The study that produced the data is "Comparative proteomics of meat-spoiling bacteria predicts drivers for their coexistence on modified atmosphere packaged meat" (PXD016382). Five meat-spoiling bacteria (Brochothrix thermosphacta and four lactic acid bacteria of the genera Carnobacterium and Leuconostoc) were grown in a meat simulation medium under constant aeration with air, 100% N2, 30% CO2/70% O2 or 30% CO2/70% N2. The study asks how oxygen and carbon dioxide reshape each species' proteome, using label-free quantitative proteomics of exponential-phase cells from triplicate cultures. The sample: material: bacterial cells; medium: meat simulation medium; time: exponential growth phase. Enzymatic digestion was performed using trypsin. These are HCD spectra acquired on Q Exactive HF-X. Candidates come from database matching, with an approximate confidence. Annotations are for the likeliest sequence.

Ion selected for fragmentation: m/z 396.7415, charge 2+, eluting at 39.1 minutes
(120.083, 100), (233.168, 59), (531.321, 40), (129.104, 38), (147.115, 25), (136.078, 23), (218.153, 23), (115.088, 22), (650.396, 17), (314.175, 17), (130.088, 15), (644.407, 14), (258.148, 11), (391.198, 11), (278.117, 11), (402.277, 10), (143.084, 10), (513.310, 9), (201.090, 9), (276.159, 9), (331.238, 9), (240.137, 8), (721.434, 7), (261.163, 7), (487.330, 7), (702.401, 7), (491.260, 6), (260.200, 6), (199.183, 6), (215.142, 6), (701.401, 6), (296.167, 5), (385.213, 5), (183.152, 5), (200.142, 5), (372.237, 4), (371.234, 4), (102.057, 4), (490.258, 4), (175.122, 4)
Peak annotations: y1-H2O (129.10); y1 (147.12); imm. Y (136.08); a2 (115.09); y5 (650.40); y1-NH3 (130.09); b2 (143.08); y6 (721.43); y4 (487.33); y2 (260.20)
ID: AAYNLLK
Probability: 0.95
Modifications: none
Chemical formula: C37H61N9O10
Bond coverage: 5 of 6
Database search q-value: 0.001
Observed mass: 791.468 Da
Stretches of unproven order: N4-L5
Further peaks fit a co-eluting peptide: FIEALAK/2 at m/z 396.24, with y2 (218.15); b2 (261.16); y3 (331.24); y4 (402.28); y5 (531.32); y6 (644.41)